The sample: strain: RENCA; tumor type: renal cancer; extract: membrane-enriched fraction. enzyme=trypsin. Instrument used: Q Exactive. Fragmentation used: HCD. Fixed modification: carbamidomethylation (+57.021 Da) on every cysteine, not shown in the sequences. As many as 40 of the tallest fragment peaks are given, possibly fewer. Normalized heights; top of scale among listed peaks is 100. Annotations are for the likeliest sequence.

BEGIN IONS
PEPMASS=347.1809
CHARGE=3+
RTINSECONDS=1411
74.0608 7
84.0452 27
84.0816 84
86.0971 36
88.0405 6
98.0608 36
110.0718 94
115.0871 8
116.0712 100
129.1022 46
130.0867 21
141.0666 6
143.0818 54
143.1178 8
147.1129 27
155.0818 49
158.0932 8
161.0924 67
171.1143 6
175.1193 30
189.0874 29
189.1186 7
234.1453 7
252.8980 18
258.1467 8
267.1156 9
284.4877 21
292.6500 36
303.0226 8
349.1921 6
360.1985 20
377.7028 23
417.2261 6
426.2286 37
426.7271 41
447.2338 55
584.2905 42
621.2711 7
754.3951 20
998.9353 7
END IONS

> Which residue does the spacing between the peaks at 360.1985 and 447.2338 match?
Measured gap 87.0353 versus residue mass 87.0320: a match to serine (S).

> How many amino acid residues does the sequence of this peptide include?
A total of 10 residues.

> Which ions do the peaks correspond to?
175.1193 (y1 +R) | 360.1985 (y3 +GQ) | 447.2338 (y4 +S) | 584.2905 (y5 +H) | 292.6500 (y5++) | 349.1921 (y6++ +L) | 754.3951 (y7 +G) | 377.7028 (y7++) | 426.2286 (y8++ +P) | 284.4877 (y8+++) | 189.0874 (b2 +ST) | 158.0932 (y1-NH3) | 417.2261 (y8-H2O++) | 161.0924 (a2) | 258.1467 (a3) | 143.1178 (int. GL-CO) | 155.0818 (int. PG) | 171.1143 (int. GL) | 74.0608 (imm(T)) | 84.0452 (imm(Q-NH3)) | 86.0971 (imm(L/I)) | 110.0718 (imm(H))

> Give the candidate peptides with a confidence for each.
STPGLHSGQR (0.99)